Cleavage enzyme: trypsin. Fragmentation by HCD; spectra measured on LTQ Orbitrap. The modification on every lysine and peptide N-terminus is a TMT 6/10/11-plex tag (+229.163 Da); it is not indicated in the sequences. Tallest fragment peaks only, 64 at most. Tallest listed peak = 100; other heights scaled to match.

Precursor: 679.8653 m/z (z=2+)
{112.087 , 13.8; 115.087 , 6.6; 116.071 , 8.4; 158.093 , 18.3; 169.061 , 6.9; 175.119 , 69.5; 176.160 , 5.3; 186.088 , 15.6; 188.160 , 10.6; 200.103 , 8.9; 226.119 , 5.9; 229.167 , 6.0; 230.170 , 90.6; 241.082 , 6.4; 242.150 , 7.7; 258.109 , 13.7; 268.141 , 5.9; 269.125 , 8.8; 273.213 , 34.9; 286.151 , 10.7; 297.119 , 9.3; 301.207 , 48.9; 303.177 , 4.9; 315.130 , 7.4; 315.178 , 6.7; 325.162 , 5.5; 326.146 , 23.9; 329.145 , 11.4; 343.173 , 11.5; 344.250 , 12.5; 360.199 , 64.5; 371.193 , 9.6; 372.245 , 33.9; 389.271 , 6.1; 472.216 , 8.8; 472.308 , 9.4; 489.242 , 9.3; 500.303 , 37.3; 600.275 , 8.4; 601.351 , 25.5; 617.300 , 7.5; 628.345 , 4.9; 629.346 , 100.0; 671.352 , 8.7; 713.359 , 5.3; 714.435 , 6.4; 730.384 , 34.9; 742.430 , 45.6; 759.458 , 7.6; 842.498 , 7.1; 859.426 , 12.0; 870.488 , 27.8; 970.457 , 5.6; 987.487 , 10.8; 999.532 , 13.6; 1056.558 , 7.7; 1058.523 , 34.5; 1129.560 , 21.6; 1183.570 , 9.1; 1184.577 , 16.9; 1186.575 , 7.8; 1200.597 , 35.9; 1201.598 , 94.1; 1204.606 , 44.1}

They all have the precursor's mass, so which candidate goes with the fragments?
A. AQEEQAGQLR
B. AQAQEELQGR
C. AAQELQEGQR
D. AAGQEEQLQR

C, i.e. AAQELQEGQR. Tally of matched b and y ions: 3 for A, 7 for B, 17 for C and 7 for D.

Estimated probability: 99%
Explained peaks: 175.119 is y1, 303.177 is y2, 360.199 is y3, 489.242 is y4, 617.300 is y5, 730.384 is y6, 859.426 is y7, 987.487 is y8, 1058.523 is y9, 301.207 is b1, 372.245 is b2, 500.303 is b3, 629.346 is b4, 742.430 is b5, 870.488 is b6, 999.532 is b7, 1056.558 is b8, 158.093 is y1-NH3, 286.151 is y2-NH3, 343.173 is y3-NH3, 472.216 is y4-NH3, 600.275 is y5-NH3, 713.359 is y6-NH3, 970.457 is y8-NH3, 273.213 is a1, 344.250 is a2, 472.308 is a3, 601.351 is a4, 714.435 is a5, 842.498 is a6, 671.352 is precursor-NH3 2+, 186.088 is internal GQ, 200.103 is internal AQ, 242.150 is internal LQ, 258.109 is internal QE, 297.119 is internal QEG-H2O, 315.130 is internal QEG, 329.145 is internal AQE, 371.193 is internal QEL, 112.087 is imm. R-NH3, 230.170 is intact tag